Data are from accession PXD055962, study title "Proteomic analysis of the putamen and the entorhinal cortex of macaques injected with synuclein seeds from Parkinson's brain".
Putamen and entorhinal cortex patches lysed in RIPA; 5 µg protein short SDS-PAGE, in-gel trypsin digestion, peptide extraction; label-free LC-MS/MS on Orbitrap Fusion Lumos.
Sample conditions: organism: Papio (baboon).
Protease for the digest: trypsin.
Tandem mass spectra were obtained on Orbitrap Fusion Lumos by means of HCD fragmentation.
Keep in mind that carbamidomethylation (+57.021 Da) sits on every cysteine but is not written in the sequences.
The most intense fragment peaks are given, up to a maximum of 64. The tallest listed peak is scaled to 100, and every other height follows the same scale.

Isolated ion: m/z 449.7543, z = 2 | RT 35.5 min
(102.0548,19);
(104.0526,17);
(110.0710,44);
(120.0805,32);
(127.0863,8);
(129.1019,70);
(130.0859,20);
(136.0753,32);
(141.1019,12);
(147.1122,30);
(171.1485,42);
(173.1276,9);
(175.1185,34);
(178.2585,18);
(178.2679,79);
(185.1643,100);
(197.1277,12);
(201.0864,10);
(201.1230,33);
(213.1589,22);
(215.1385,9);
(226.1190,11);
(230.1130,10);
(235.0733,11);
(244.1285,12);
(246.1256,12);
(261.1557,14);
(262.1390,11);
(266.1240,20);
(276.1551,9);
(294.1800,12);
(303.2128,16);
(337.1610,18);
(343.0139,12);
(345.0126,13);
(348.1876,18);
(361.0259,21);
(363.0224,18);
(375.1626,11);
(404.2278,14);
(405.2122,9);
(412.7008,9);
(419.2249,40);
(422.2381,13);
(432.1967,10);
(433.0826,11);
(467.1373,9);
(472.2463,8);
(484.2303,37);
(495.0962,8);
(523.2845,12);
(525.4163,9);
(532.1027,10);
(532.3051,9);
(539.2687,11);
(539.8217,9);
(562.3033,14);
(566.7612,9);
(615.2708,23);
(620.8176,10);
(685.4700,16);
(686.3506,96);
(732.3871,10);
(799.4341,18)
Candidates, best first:
1) VIYTQFK (0.99)
Monoisotopic mass: 897.4960 Da | Precursor mass error: -2.2 ppm | Explained intensity: 36% | Backbone bonds with an ion: 6 of 6 | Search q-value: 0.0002 | Observed mass: 897.494 Da
Peak labels:
mz,ion
147.1122,y1 +K
294.1800,y2 +F
422.2381,y3 +Q
523.2845,y4 +T
686.3506,y5 +Y
799.4341,y6 +I
213.1589,b2 +VI
129.1019,y1-H2O
130.0859,y1-NH3
404.2278,y3-H2O
405.2122,y3-NH3
185.1643,a2
120.0805,imm. F
136.0753,imm. Y
Probably co-isolated: HQAFMAELASNK (3+, m/z 449.55): y2 261.1557, b2 266.1240, b3 337.1610, y3 348.1876, y4 419.2249, b4 484.2303, y5 532.3051, b5 615.2708, y7 732.3871